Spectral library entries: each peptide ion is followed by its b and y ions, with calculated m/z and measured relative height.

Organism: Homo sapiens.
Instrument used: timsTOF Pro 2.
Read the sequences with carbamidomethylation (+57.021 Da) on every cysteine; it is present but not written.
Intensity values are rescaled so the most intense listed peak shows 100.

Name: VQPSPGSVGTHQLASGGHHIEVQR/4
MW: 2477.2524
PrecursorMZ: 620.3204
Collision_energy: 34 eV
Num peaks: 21
228.134 69 b2
402.246 46 y3
531.289 65 y4
560.286 55 y10++
644.373 51 y5
644.836 79 b13++
652.347 78 y12++
752.381 77 b16++
752.394 100 b8
781.432 55 y6
784.906 78 y14++
835.430 69 y15++
863.940 83 y16++
913.474 51 y17++
918.490 49 y7
956.990 67 y18++
985.501 46 y19++
1032.533 23 y9
1034.028 58 y20++
1119.565 18 y10
1303.687 20 y12

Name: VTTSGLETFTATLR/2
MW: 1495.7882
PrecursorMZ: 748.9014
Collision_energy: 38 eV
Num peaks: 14
288.203 64 y2
389.203 79 b4
446.225 100 b5
460.288 12 y4
561.336 40 y5
688.351 31 b7
708.404 46 y6
809.452 68 y7
938.494 63 y8
1051.578 35 y9
1108.552 38 b11
1108.600 36 y10
1195.632 57 y11
1397.727 35 y13

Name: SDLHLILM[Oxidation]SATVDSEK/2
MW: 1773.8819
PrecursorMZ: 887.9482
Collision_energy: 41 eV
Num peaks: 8
363.187 92 y3
453.209 73 b4
478.214 51 y4
566.293 63 b5
679.377 58 b6
939.497 100 b8
983.435 31 y9
1096.519 16 y10